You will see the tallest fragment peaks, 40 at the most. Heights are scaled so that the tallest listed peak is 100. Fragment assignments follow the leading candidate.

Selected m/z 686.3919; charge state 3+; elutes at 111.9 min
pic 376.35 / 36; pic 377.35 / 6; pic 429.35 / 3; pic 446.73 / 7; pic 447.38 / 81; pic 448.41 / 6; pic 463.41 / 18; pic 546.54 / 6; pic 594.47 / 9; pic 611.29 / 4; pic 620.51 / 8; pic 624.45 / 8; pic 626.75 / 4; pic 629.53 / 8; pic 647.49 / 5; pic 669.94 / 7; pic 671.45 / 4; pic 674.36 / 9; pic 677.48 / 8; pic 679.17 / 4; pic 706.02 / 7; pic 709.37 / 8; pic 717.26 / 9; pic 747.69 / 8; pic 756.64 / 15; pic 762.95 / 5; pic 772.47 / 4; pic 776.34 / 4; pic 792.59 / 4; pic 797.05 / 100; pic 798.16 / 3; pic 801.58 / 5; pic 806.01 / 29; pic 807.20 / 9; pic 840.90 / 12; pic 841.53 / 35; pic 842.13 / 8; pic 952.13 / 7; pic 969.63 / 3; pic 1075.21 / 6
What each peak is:
y1+ 376.35
y2+ 447.38
y3+ 546.54
y4+ 647.49
b4+ 620.51
b5+ 717.26
b11++ 624.45
b12++ 706.02
b13++ 756.64
b14++ 806.01
b15++ 841.53
y2-H2O+ 429.35
y4-H2O+ 629.53
y5-H2O+ 792.59
b13-H2O++ 747.69
b14-H2O++ 797.05
y1+ isotope 377.35
y2+ isotope 448.41
Candidates, best first:
#1 [TMT6plex]-TAAFPSSSGVLYTVAK[TMT6plex]: 0.90
Elemental formula: C89[13C]8H155N19[15N]2O27; Error: -3.5 ppm; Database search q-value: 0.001; From protein: Nesprin-1 (Syne1, Q6ZWR6); Location: 8024-8039; Organism: Mus musculus; Neutral mass: 2056.154 Da; Stretches of unproven order: T1-F4, S6-L11

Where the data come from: The sample is from Mus musculus. Cross-sectional aging study of hearts from genetically diverse Diversity Outbred mice at 6, 12 and 18 months of age, combining transcriptome and TMT proteome data to find age-related changes and genetic loci modulating them. Ten mice of mixed age and sex were labelled per TMT 10-plex batch, and each batch was fractionated. Recorded for this sample: strain: Diversity Outbred; material: heart; mixed in run: 10 mice of ages 6, 12 and 18 months, both sexes. Protein digestion was performed with trypsin. Which instrument and fragmentation? Orbitrap Fusion and CID. Fragment m/z values are accurate only to about 0.5.